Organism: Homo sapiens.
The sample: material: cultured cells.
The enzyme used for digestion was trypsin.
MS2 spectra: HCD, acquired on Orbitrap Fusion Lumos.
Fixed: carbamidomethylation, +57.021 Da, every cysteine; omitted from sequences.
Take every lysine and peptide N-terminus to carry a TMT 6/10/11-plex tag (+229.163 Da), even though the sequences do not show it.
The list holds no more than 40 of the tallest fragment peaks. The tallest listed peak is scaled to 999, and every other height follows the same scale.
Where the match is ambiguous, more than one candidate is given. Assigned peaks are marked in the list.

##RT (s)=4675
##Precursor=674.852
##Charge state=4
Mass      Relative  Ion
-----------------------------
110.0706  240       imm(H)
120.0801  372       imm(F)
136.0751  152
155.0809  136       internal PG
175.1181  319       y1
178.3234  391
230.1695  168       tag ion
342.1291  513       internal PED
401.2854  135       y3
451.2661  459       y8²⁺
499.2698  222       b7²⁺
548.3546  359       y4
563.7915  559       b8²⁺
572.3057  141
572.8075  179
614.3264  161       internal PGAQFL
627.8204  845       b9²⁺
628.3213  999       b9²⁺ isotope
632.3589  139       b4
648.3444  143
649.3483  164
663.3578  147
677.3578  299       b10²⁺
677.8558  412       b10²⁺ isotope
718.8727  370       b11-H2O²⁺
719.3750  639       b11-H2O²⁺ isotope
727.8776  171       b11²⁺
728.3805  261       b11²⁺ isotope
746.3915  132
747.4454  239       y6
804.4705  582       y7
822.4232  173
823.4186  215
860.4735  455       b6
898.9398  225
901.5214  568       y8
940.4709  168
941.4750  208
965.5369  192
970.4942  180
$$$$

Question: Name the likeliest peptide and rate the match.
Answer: GLTMLDHEQVTPEDPGAQFLIR
Match confidence: 0.99
Close rivals: -

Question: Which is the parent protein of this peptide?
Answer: SUMO-activating enzyme subunit 1 (SAE1, Q9UBE0), residues 62 to 83.